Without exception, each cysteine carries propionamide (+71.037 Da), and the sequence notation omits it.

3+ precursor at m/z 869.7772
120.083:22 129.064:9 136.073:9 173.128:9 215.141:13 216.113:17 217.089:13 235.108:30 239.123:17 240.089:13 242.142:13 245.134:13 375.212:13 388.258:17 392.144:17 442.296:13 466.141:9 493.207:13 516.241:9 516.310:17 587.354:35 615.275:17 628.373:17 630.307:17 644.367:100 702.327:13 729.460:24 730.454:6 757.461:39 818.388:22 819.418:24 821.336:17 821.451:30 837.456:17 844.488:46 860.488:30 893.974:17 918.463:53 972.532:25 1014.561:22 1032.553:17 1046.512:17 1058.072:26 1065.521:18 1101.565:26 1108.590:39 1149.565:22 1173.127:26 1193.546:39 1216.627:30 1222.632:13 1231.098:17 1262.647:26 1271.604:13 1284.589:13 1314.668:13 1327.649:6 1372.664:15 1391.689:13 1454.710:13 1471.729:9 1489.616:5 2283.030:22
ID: DFETSQLLSKIEDEQSLGAQLQK
ID confidence: secure, 99%
PTMs: none | Backbone bonds with an ion: 16 of 22 | Observed mass: 2606.310 Da
What each peak is: 388.26 [y3], 516.31 [y4], 587.35 [y5], 644.37 [y6], 757.46 [y7], 844.49 [y8], 972.53 [y9], 1216.63 [y11], 893.97 [y16^2], 1014.56 [y18^2], 1058.07 [y19^2], 1108.59 [y20^2], 1173.13 [y21^2], 392.14 [b3], 1149.57 [b10], 1262.65 [b11], 1391.69 [b12], 818.39 [b14^2], 1046.51 [b19^2], 1231.10 [b22^2], 1327.65 [y12-H2O], 235.11 [a2], 120.08 [imm F]

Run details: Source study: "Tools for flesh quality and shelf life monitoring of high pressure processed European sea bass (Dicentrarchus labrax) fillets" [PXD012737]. The origin of the sample is Dicentrarchus labrax. Sample details: run type: pooled QC. Enzyme: trypsin. Instrument for these spectra: TripleTOF 5600.